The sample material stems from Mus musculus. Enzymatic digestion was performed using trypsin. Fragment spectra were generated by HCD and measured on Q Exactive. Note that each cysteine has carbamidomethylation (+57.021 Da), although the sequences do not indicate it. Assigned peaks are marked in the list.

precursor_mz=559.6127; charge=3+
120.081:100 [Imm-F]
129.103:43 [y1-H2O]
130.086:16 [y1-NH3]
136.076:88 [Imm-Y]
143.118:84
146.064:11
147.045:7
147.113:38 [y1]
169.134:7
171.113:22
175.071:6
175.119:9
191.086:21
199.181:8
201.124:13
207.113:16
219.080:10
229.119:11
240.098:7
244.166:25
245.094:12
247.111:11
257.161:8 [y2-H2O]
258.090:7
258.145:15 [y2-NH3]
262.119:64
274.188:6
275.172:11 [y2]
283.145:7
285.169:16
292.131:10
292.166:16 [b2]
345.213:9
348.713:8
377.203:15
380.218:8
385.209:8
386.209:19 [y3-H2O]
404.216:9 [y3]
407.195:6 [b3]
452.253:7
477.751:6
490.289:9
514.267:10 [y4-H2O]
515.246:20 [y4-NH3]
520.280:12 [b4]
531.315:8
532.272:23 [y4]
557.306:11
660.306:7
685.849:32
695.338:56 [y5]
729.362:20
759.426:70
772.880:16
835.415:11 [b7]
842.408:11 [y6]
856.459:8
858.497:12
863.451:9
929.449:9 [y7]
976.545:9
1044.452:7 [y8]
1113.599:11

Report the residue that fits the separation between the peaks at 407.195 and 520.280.
The two peaks differ by 113.085; this matches leucine or isoleucine (L/I), residue mass 113.084.

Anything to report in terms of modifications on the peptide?
Negative.

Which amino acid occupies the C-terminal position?
Lysine, K.

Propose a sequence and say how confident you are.
YKDIIDSFYQEQK [high, 99%]

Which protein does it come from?
Long-chain-fatty-acid--CoA ligase ACSBG1 (Acsbg1, Q99PU5), residues 708 to 720.

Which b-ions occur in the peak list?
b2, b3, b4 and b7.

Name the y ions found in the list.
y1, y2, y3, y4, y5, y6, y7 and y8.